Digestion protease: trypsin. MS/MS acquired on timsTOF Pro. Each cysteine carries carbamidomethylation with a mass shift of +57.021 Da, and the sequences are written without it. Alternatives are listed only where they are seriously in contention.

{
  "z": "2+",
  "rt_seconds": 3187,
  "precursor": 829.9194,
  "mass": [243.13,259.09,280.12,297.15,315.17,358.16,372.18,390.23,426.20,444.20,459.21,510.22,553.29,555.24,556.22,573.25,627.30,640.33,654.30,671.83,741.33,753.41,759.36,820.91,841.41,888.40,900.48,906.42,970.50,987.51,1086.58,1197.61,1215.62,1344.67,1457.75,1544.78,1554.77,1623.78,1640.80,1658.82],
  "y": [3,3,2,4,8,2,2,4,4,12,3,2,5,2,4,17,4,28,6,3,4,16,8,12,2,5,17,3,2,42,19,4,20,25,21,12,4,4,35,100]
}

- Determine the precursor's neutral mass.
  1657.824 Da, i.e. (m/z − 1.00728) × 2.

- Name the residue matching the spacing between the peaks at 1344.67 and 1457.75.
  The match is leucine or isoleucine (L/I): gap 113.08, residue mass 113.08.

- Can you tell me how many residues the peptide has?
  Number of residues: 14.

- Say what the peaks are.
  390.23 y3, 553.29 y4, 640.33 y5, 753.41 y6, 900.48 y7, 987.51 y8, 1086.58 y9, 1215.62 y10, 1344.67 y11, 1457.75 y12, 1544.78 y13, 315.17 b3, 444.20 b4, 573.25 b5, 759.36 b7, 906.42 b8, 1197.61 y10-H2O, 297.15 b3-H2O, 426.20 b4-H2O, 555.24 b5-H2O, 556.22 b5-NH3, 654.30 b6-H2O, 741.33 b7-H2O, 888.40 b8-H2O, 820.91 p-H2O++, 1658.82 p, 259.09 internal EE, 358.16 internal EEV, 372.18 internal LEE, 459.21 internal SLEE

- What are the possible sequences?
  * NSLEEVSFISYDKK (confident, 99%)

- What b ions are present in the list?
  b3, b4, b5, b7 and b8.

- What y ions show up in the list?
  y3, y4, y5, y6, y7, y8, y9, y10, y11, y12 and y13.

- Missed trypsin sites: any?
  Cleavage was missed after K13, for a total of 1.